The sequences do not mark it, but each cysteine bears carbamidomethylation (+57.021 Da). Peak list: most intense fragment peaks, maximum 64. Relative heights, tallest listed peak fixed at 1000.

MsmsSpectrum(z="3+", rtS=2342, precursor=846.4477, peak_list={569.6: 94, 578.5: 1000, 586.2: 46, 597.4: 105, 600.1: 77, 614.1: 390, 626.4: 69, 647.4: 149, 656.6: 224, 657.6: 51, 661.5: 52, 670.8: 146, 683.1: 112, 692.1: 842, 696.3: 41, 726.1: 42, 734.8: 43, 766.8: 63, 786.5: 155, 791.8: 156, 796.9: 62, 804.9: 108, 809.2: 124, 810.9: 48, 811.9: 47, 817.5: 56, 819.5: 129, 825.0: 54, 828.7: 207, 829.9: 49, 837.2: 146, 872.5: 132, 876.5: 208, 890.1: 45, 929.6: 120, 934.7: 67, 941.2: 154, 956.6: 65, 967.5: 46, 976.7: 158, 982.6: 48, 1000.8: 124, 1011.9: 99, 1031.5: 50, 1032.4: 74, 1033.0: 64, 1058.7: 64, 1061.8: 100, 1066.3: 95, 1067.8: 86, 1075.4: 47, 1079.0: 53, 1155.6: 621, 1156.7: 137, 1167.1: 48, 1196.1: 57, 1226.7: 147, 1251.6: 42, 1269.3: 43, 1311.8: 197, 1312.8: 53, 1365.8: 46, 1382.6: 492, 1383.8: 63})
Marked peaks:
- 872.5: y7
- 929.6: y8 +G
- 1058.7: y9 +E
- 1155.6: y10 +P
- 578.5: y10 2+
- 1226.7: y11 +A
- 614.1: y11 2+
- 670.8: y12 2+ +I
- 791.8: y14 2+ +NQ
- 876.5: y16 2+ +GI
- 941.2: y17 2+ +E
- 976.7: y18 2+ +A
- 1011.9: y19 2+ +A
- 1061.8: y20 2+ +V
- 586.2: b6
- 786.5: b8 +AE
- 956.6: b10 +GI
- 600.1: b12 2+ +NQ
- 1311.8: b13 +I
- 656.6: b13 2+
- 1382.6: b14 +A
- 692.1: b14 2+
- 804.9: b16 2+ +PE
- 1196.1: b23 2+
- 647.4: b13-H2O 2+
- 683.1: b14-H2O 2+
- 1066.3: b21-H2O 2+
- 1156.7: y10 iso1
- 1312.8: b13 iso1
- 1383.8: b14 iso1
Proposed peptide: SISQVAAEGINQIAPEGPWTVELK
Chance of being right: 99%
Mods: none
Molecular formula: C113H181N29O37
Matched intensity: 73%
Bonds covered: 13 of 23
Neutral mass: 2536.321 Da
Termini: one end was not made by the enzyme
Order not shown by the fragments: S1-Q4, G9-I10, N11-Q12, P18-L23

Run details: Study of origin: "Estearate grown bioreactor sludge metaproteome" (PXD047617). Sample details: organism: bioreactor sludge metagenome; material: anaerobic bioreactor sludge; extract: SDS-PAGE gel fraction, trypsin digest; method: nanoLC-MS/MS, LTQ-Orbitrap. Proteolysis was carried out with trypsin. Fragmented by CID. Fragments were measured at unit resolution, so match them within 0.5 m/z.